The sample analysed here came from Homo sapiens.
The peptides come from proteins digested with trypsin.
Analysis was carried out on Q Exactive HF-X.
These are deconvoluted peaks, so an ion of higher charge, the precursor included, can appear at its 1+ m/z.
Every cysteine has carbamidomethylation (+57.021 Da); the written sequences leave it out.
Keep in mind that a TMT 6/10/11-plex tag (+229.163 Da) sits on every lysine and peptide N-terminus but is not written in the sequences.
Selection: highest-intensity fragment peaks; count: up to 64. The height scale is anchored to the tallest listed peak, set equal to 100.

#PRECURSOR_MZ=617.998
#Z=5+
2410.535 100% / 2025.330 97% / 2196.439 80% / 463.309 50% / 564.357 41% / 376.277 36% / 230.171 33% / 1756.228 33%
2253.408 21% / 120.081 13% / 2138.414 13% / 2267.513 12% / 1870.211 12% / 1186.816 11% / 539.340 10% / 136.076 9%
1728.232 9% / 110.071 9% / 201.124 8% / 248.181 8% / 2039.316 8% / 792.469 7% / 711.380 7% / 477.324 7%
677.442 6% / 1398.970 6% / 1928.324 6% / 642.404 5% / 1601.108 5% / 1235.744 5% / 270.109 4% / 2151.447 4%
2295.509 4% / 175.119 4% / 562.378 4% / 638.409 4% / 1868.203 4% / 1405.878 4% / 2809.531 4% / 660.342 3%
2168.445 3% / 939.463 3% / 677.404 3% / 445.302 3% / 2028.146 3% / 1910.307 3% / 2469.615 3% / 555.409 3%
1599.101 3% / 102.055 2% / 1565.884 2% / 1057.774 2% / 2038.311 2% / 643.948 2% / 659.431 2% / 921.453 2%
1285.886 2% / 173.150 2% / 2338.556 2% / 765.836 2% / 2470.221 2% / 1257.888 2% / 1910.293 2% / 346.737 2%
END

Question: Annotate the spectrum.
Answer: y1 at 376.277; y2 at 463.309; y3 at 564.357; y4 at 677.442; y5 at 792.469; b3 at 1057.774; b4 at 1186.816; b5 at 1285.886; b6 at 1398.970; b7 at 1756.228; b9 at 1910.293; b10 at 2025.330; b11 at 2138.414; y2-18 at 445.302; y4-18 at 659.431; a5 at 1257.888; a7 at 1728.232; internal PGD at 270.109; E immonium at 102.055; tag ion at 230.171

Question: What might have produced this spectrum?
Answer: KKIEVIKPGDLGVDLTSK
Assignment confidence: secure